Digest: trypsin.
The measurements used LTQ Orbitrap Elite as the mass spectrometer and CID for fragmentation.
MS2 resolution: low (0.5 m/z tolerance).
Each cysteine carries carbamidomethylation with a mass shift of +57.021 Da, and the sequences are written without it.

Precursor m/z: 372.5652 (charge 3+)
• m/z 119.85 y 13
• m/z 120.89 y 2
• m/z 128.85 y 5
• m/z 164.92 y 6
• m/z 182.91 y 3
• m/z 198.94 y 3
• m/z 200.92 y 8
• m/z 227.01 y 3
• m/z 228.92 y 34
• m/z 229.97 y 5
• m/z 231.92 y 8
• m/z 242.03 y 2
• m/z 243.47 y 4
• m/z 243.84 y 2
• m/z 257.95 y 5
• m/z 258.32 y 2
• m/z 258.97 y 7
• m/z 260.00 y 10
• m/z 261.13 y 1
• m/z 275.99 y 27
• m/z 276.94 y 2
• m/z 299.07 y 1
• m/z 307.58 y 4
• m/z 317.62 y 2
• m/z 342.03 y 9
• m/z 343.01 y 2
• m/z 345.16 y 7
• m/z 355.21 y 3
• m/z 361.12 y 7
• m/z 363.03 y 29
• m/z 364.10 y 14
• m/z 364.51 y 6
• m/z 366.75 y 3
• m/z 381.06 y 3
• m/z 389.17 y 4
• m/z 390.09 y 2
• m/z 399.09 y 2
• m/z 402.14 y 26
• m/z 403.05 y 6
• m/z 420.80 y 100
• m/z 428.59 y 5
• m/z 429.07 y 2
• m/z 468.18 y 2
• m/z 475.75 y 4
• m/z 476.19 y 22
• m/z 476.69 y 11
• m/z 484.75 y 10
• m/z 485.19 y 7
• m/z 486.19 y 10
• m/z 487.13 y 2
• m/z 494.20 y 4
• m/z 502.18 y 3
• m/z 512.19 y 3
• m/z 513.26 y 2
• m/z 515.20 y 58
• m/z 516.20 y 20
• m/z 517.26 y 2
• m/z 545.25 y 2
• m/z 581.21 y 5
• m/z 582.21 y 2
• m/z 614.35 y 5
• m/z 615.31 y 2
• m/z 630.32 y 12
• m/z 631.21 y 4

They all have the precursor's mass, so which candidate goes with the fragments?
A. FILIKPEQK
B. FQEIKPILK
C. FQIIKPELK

C, that is, FQIIKPELK. Matched ions (b and y): 7 for A, 6 for B and 14 for C.

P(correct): 0.99
Annotation: imm. F at 119.85; y2 at 260.00; b2 at 275.99; a3 at 361.12; y7^2+ at 420.80; y8^2+ at 484.75; y4 at 486.19; y4 13C at 487.13; b4 at 502.18; y5 at 614.35; y5 13C at 615.31; b5 at 630.32; b5 13C at 631.21